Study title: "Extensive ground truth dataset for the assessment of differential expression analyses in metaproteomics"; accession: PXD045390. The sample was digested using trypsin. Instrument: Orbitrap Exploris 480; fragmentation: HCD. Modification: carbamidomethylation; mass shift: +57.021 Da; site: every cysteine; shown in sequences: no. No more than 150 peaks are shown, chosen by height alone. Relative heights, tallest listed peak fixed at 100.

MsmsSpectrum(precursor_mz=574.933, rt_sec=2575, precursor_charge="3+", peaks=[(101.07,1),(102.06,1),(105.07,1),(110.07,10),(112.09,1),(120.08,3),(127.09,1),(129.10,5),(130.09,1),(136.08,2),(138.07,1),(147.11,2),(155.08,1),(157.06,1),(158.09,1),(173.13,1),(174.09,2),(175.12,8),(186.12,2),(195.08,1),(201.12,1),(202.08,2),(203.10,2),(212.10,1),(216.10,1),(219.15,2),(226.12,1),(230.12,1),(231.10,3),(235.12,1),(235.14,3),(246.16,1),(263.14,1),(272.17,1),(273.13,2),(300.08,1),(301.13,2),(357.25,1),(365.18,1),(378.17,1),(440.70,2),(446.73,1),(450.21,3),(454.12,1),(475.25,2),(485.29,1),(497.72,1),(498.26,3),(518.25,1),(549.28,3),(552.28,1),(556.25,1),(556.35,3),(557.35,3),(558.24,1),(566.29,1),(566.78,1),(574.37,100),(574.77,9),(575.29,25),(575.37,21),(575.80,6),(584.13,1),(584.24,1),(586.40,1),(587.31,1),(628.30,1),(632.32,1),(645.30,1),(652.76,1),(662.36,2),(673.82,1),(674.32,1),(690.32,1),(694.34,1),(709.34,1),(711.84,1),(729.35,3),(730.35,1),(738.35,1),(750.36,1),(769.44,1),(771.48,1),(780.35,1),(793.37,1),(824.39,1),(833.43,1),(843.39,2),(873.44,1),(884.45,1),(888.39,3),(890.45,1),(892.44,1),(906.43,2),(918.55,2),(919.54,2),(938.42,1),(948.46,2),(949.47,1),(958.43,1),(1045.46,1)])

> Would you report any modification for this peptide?
No, none.

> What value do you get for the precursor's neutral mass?
Computed: 1721.777 Da. Method: (m/z − 1.00728) × 3.

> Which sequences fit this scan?
#1 HYVVEHDNPNDIDR | 99%

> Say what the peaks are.
175.12 (y1) | 518.25 (y4) | 729.35 (y6) | 365.18 (y6(2+)) | 843.39 (y7) | 958.43 (y8) | 711.84 (y12(2+)) | 793.37 (y13(2+)) | 301.13 (b2) | 628.30 (b5) | 440.70 (b7(2+)) | 497.72 (b8(2+)) | 158.09 (y1-NH3) | 273.13 (a2) | 102.06 (imm E) | 110.07 (imm H) | 112.09 (imm R-NH3) | 136.08 (imm Y) | 730.35 (y6 M+1)
Apparently also in the isolation window: NSDGNLVAM[Oxidation]GR, 2+, precursor 575.27. Ions: 202.08 (b2) | 450.21 (y4) | 549.28 (y5) | 662.36 (y6) | 833.43 (y8) | 948.46 (y9)